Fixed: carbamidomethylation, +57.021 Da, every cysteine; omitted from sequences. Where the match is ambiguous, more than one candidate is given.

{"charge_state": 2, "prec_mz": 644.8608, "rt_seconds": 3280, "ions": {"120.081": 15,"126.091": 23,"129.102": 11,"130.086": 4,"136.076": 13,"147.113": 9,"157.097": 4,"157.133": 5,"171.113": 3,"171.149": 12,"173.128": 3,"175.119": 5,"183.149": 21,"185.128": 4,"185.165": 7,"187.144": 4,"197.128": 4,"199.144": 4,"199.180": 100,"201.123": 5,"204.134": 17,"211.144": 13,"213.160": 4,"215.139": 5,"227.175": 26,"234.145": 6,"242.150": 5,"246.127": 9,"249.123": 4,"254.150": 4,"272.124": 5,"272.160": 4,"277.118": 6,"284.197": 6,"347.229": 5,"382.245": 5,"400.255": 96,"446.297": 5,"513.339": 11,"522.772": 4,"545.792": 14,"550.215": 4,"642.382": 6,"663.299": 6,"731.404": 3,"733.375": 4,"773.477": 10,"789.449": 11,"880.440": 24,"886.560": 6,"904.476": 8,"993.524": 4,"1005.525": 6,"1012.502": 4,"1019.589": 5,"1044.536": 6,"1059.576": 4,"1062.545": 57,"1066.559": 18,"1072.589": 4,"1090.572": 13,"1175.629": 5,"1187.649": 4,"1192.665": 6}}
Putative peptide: IIGTDFEIPVGK, probability 99%
PTMs: none
Mass error: -0.3 ppm
Intensity explained: 64%
Backbone bonds with an ion: 10 of 11
Stretches of unproven order: P9-V10
Explained peaks:
* 120.081 = immonium F
* 129.102 = y1-H2O
* 130.086 = y1-NH3
* 147.113 = y1
* 157.097 = int. VG
* 171.113 = int. IG
* 183.149 = int. IP-CO
* 197.128 = int. PV
* 199.180 = a2
* 204.134 = y2
* 211.144 = int. IP
* 227.175 = b2
* 249.123 = int. FE-CO
* 254.150 = int. PVG
* 272.160 = int. IGT
* 277.118 = int. FE
* 284.197 = b3
* 382.245 = y4-H2O
* 400.255 = y4
* 513.339 = y5
* 522.772 = y10-H2O++
* 642.382 = y6
* 789.449 = y7
* 904.476 = y8
* 1005.525 = y9
* 1044.536 = y10-H2O
* 1062.545 = y10
* 1175.629 = y11

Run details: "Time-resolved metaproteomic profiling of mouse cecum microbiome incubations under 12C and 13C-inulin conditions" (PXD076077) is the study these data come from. Digest: trypsin. Instrument used: Orbitrap Fusion. Fragmentation used: HCD.